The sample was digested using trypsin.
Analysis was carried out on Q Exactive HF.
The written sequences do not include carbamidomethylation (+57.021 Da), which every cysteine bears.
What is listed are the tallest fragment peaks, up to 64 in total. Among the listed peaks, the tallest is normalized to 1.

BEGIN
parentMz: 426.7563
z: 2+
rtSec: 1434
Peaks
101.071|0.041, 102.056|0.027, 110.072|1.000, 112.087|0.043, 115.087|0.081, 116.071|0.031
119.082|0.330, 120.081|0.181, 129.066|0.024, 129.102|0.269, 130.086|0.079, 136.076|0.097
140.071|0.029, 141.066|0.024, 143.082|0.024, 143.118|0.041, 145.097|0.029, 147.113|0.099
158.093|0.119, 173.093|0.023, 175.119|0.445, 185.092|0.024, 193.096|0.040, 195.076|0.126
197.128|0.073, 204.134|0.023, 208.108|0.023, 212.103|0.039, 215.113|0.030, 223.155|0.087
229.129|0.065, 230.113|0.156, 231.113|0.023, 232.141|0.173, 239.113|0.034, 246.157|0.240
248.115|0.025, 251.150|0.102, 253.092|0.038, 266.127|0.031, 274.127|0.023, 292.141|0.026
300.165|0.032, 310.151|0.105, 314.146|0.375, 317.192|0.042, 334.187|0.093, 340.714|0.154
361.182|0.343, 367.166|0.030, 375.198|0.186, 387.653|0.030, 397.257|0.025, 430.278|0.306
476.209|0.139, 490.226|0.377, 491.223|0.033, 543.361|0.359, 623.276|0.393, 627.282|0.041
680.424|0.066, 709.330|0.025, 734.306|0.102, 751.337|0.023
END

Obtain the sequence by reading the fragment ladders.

The neutral mass calculated from the precursor m/z 426.7563 and charge 2+ is 851.498 Da.

y series | from C-terminus | start H2O + H+ (19.018):
y1 175.119: +156.101 = R
y2 246.157: +71.038 = A
y3 317.192: +71.035 = A
y4 430.278: +113.086 = L/I
y5 543.361: +113.083 = L/I
y6 680.424: +137.063 = H
Intact peptide (MH+) less the final y ion: 172.08 = a gap consistent with A + T

b series | from N-terminus | start H+ (1.007):
b2 173.093: +172.086 = a gap consistent with A + T
b3 310.151: +137.058 = H

Partial sequence: <172.086>HLLAAR. L stands for leucine or isoleucine, which have the same mass.

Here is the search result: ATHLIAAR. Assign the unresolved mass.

Gap 172.086 -> AT (172.085)
Calculated mass 851.498 Da; observed 851.498 Da.

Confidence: confident, 99%
Peak identities: 175.119 (y1), 246.157 (y2), 317.192 (y3), 430.278 (y4), 543.361 (y5), 680.424 (y6), 340.714 (y6++), 173.093 (b2), 310.151 (b3), 158.093 (y1-NH3), 229.129 (y2-NH3), 300.165 (y3-NH3), 292.141 (b3-H2O), 145.097 (a2), 110.072 (H immonium), 112.087 (R-NH3 immonium)